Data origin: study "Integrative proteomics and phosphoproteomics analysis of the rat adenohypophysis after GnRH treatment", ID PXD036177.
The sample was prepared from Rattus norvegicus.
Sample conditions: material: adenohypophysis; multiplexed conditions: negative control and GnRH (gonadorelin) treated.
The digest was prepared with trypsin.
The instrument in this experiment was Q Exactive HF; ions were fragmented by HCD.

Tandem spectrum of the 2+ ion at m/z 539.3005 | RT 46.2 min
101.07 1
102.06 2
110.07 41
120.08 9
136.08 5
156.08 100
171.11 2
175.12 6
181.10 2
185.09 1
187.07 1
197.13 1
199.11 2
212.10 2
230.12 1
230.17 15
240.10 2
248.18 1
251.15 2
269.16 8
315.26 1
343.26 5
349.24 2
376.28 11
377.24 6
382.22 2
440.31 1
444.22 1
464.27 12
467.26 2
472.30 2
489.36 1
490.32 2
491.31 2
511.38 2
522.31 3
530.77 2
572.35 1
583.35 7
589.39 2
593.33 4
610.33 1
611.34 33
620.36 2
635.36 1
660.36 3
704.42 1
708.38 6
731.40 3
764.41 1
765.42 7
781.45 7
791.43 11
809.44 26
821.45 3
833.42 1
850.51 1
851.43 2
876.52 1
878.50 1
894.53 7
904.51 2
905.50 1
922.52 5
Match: [TMT6plex]-FSFPTIH [98%]
Calculated monoisotopic mass: 1076.5858 Da; Mass error: +0.6 ppm; Share of listed intensity explained: 75%; Cleavages seen: 5 of 6; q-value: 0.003; Protein: Geranylgeranyl pyrophosphate synthase (Ggps1, Q6F596); Measured neutral mass: 1076.586 Da; Cleavage: one end was not made by the enzyme; Order not fixed by the main ion series: P4-T5
Interpreted peaks: 156.08 (y1); 269.16 (y2); 467.26 (y4); 377.24 (b1); 464.27 (b2); 611.34 (b3); 809.44 (b5); 922.52 (b6); 251.15 (y2-H2O); 593.33 (b3-H2O); 791.43 (b5-H2O); 904.51 (b6-H2O); 349.24 (a1); 583.35 (a3); 781.45 (a5); 894.53 (a6); 171.11 (PT-CO internal); 181.10 (PT-H2O internal); 199.11 (PT internal); 110.07 (Imm-H); 120.08 (Imm-F); 230.17 (cleaved tag)